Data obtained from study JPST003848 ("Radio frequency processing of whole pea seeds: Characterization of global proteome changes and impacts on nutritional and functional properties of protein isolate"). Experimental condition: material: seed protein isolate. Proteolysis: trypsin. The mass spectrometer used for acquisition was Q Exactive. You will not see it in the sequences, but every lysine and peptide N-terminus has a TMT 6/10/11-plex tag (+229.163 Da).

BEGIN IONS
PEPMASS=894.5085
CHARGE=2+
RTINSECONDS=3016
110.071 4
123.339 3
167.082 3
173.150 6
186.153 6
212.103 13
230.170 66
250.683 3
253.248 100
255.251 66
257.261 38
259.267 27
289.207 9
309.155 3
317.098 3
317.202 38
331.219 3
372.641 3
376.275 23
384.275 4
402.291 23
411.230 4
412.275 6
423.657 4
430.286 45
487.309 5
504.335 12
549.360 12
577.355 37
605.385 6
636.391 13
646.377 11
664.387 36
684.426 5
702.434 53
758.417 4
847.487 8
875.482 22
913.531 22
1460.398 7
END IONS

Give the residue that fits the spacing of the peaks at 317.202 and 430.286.
The gap equals 113.084 and corresponds to leucine or isoleucine (L/I), which has a residue mass of 113.084.

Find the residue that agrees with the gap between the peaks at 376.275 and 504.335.
The match is glutamine (Q): gap 128.060, residue mass 128.059.

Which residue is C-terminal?
Lysine, K.

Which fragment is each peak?
376.275: y1 +K
504.335: y2 +Q
605.385: y3 +T
702.434: y4 +P
913.531: y6 +PN
317.202: b1 +S
430.286: b2 +I
577.355: b3 +F
664.387: b4 +S
875.482: b6 +PN
487.309: y2-NH3
684.426: y4-H2O
412.275: b2-H2O
646.377: b4-H2O
289.207: a1
402.291: a2
549.360: a3
636.391: a4
847.487: a6
212.103: internal-PN
309.155: internal-PNP
230.170: intact tag

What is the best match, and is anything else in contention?
SIFSPNPNPTQK, 99%

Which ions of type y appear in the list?
y1, y2, y3, y4 and y6.

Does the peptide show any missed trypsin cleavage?
No missed sites.

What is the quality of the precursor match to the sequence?
Theoretical m/z = 894.5064, thus error = +2.3 ppm.